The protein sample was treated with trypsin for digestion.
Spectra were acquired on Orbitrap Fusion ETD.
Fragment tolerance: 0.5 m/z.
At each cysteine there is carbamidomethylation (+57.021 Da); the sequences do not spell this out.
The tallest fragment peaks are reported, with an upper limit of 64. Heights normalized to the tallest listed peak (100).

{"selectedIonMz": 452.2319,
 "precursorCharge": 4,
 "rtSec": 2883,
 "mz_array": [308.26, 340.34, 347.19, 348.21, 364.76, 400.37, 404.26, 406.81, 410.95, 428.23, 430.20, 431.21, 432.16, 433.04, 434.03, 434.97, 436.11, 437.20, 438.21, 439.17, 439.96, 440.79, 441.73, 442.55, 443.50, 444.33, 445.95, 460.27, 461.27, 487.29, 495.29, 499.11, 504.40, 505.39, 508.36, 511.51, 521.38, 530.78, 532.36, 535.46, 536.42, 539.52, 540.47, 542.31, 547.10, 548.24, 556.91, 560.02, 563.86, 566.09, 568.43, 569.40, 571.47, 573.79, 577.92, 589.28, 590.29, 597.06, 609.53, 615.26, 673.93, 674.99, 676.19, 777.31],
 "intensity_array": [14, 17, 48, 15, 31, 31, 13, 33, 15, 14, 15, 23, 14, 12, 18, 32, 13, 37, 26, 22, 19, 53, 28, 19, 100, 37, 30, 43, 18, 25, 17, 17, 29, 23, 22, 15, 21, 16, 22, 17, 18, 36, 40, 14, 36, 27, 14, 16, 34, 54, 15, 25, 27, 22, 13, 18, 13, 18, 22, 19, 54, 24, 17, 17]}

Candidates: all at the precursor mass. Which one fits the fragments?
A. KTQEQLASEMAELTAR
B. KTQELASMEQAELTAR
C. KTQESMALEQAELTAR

A
Matched ions (b and y): 15 for A, 8 for B and 7 for C.

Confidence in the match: very strong, 99%
Fragment matches: 308.26: b5++; 347.19: y3; 364.76: b6++; 400.37: b7++; 460.27: y4; 461.27: y4 isotope; 487.29: b4; 504.40: y9++; 508.36: b9++; 573.79: b10++; 589.28: y5; 609.53: b11++; 615.26: b5; 673.93: b12++